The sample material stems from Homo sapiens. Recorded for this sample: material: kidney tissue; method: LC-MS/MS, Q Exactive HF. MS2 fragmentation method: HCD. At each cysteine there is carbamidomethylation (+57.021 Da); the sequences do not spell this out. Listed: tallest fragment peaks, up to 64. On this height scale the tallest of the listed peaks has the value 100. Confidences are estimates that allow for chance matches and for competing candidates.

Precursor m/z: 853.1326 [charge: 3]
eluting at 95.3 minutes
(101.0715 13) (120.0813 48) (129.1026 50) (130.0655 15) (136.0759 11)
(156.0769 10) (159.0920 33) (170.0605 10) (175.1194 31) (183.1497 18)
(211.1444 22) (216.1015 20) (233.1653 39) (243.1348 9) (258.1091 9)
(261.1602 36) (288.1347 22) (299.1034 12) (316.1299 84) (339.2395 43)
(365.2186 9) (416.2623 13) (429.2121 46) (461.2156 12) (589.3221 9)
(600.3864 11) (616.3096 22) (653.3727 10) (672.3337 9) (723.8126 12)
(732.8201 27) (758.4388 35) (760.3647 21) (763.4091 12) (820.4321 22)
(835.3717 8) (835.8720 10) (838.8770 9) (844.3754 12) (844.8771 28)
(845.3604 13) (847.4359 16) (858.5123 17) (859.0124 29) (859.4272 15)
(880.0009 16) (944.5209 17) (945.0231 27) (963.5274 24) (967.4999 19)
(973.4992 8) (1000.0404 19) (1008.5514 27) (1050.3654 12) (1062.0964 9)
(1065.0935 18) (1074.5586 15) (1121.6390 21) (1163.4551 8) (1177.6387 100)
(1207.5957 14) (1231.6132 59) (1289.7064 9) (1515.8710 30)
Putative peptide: WELIQESGVPLKPLFGPGYTGIR
Est. probability: 0.99
Modified residues: none
Formula: C121H185N29O32
Calculated mass: 2556.3740 Da
Error: +0.8 ppm
Matched intensity: 60%
Bond coverage: 12 of 22
Protein: Ubiquitin carboxyl-terminal hydrolase 5 (USP5, P45974)
Residues: 307-329
Neutral mass: 2556.376 Da
Order not fixed by the main ion series: W1-E2, S7-V9, P10-L11, P13-L14, P17-I22
Peak labels: 101.0715 (Imm-Q), 120.0813 (Imm-F), 136.0759 (Imm-Y), 159.0920 (Imm-W), 175.1194 (y1), 183.1497 (int. PL-CO), 211.1444 (int. PL), 233.1653 (int. LF-CO), 243.1348 (int. EL), 258.1091 (int. QE), 261.1602 (int. LF), 288.1347 (a2), 316.1299 (b2), 339.2395 (int. PLK), 429.2121 (b3), 589.3221 (y11²⁺), 653.3727 (y12²⁺), 758.4388 (y14²⁺), 763.4091 (y7), 820.4321 (y8), 880.0009 (y17²⁺), 944.5209 (y18²⁺), 945.0231 (y18²⁺+i), 967.4999 (y9), 1000.0404 (y19-NH3²⁺), 1008.5514 (y19²⁺), 1065.0935 (y20²⁺), 1121.6390 (y21²⁺), 1177.6387 (y11), 1515.8710 (y14)